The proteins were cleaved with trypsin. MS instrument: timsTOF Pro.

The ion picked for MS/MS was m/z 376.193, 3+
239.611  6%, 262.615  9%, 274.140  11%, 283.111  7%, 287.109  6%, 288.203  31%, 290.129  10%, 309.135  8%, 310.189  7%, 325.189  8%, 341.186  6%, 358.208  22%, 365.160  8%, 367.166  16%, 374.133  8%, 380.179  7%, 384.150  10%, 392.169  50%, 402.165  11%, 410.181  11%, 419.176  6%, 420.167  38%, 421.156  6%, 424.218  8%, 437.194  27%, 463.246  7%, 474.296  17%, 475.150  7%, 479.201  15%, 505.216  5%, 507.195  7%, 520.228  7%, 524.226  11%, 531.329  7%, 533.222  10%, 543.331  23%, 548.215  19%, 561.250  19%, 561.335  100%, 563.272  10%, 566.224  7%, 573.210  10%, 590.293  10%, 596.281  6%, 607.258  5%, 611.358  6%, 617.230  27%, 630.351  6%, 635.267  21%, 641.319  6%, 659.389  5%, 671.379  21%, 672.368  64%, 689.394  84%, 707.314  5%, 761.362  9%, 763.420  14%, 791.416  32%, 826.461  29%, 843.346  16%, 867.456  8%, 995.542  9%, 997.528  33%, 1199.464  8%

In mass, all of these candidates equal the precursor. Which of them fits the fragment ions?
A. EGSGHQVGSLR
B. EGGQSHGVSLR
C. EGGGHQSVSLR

C
Matched ions (b and y): 4 for A, 4 for B and 7 for C.

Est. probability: 99%
Peak labels: 274.140 int SVS; 288.203 y2+; 358.208 y3-NH3+; 410.181 int GHQS; 420.167 b5-H2O+; 474.296 y4+; 543.331 y5-H2O+; 548.215 b6-H2O+; 561.335 y5+; 566.224 b6+; 671.379 y6-H2O+; 672.368 y6-NH3+; 689.394 y6+; 826.461 y7+; 997.528 y10+